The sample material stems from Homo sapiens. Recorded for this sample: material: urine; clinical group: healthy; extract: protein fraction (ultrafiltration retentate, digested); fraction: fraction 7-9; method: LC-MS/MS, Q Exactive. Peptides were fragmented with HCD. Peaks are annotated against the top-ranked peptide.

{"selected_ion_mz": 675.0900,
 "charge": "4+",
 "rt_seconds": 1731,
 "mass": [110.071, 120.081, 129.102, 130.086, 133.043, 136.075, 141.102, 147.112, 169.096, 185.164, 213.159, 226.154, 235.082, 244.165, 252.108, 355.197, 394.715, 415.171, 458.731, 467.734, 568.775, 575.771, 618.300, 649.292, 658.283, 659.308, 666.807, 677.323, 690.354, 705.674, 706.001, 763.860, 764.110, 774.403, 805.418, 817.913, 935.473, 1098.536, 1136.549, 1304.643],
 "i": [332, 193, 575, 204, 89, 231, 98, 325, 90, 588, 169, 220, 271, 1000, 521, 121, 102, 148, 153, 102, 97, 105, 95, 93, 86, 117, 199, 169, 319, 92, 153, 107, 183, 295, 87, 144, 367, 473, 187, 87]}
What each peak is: 129.102 -> y(1)-H2O; 130.086 -> y(1)-NH3; 136.075 -> imm Y; 147.112 -> y(1); 226.154 -> y(2)-H2O; 244.165 -> y(2); 355.197 -> y(3)-H2O; 458.731 -> b(7)-H2O++; 467.734 -> b(7)++; 575.771 -> b(9)++; 659.308 -> b(5)-H2O; 677.323 -> b(5); 690.354 -> y(11)++; 774.403 -> y(13)++; 805.418 -> b(6); 817.913 -> y(14)++
Proposed peptide: EYRLDKEESPAPWDRQNPLEPK (90%)
Mods: none
Bond coverage: 8 of 21
Protein's organism: Homo sapiens
Precursor neutral mass: 2696.331 Da
Order not fixed by the main ion series: E1-D5, P10-A11, P12-E20